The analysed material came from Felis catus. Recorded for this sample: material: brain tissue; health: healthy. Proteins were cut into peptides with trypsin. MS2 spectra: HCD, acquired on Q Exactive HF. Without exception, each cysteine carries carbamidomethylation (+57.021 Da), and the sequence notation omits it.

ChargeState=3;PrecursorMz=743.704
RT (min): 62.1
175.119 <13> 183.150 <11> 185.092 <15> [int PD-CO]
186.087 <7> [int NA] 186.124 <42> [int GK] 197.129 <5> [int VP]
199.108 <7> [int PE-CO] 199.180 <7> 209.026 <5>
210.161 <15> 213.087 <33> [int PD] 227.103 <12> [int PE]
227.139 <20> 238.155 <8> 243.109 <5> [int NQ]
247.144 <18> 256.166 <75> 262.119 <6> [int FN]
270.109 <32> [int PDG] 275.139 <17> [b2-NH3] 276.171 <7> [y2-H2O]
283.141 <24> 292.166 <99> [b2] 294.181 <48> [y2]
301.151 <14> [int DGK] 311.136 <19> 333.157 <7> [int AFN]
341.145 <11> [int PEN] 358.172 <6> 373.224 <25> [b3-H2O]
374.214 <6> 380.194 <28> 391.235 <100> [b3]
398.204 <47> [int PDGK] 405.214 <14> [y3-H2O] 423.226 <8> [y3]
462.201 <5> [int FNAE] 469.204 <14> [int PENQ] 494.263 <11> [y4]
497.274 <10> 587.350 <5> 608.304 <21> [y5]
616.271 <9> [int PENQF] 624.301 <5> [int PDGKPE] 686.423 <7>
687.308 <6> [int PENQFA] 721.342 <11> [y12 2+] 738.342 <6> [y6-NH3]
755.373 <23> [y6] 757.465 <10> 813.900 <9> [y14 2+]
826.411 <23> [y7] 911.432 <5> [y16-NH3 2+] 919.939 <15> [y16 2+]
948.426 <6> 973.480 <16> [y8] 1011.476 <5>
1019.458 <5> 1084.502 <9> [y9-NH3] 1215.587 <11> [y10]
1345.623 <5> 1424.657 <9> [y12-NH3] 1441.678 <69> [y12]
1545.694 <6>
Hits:
- YKVPDGKPENQFAFNAEFK - 99%
Chemical formula: C104H149N25O30 | Calculated mass: 2228.0902 Da | Matched intensity: 73% | Cleavages seen: 12 of 18 | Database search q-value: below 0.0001 | Source protein: inorganic diphosphatase (PPA1, A0ABI7YW96) | Position in protein: 193-211 | Measured neutral mass: 2228.090 Da